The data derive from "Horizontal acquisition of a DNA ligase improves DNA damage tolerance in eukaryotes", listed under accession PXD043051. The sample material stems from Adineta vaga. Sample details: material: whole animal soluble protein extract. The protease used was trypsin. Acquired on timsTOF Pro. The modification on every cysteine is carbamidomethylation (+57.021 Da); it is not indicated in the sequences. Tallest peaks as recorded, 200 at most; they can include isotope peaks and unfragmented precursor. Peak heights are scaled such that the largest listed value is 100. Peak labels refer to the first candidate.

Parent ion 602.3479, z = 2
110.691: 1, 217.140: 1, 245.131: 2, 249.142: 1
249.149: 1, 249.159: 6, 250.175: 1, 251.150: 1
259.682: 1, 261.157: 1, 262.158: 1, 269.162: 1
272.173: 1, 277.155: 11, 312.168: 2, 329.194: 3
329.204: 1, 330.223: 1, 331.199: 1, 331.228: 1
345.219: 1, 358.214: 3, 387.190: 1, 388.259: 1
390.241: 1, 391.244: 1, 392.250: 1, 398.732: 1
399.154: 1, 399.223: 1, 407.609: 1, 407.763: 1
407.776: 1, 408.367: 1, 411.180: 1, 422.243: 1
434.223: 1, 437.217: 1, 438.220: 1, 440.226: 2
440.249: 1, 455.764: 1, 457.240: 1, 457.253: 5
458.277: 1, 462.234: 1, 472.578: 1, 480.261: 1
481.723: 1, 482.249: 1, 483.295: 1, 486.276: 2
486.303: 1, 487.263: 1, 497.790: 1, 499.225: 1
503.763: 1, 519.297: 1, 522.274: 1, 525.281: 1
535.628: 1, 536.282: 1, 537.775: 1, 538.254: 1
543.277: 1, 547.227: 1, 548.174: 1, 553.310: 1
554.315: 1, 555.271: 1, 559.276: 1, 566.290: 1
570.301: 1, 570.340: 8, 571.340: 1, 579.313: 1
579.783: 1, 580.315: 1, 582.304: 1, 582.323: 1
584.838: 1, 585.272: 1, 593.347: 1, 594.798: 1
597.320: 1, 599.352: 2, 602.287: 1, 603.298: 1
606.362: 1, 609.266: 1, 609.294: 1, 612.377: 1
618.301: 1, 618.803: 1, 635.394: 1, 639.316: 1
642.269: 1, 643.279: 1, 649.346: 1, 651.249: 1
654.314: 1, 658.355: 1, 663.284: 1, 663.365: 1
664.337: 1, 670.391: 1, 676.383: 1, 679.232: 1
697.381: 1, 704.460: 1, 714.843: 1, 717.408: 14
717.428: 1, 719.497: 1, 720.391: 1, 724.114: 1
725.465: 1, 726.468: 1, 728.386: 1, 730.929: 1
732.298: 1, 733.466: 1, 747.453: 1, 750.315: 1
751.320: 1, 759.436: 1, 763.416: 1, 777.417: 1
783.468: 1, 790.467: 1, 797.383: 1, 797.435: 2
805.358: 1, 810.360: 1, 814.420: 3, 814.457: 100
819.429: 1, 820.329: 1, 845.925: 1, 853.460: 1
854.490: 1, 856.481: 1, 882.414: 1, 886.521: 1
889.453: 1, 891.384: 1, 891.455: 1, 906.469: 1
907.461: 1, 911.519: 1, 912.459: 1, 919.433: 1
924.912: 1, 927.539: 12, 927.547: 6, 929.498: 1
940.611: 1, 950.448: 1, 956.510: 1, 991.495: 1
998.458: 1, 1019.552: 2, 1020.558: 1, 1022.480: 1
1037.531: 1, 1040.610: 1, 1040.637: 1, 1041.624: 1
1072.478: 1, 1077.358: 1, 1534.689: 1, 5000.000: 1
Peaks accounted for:
y7 814.457
y6 717.408
y8 927.539
b2 277.155
y5 570.340
a2 249.159
y4 457.253
y3 329.194
int LPF 358.214
y4-NH3 440.226
y7-NH3 797.435
int PFLQ 486.276
int PF 245.131
y3-NH3 312.168
y5 13C 571.340
b3 390.241
b6 747.453
y9 1040.637
b3 13C 391.244
p-H2O(2+) 593.347
y7-NH3(2+) 399.223
y8-NH3(2+) 455.764
y5-NH3 553.310
Best hit: YLLPFLQPGR
Reliability: tentative
Other possibilities: YILPFLQPGR [tentative]
Precursor neutral mass: 1202.681 Da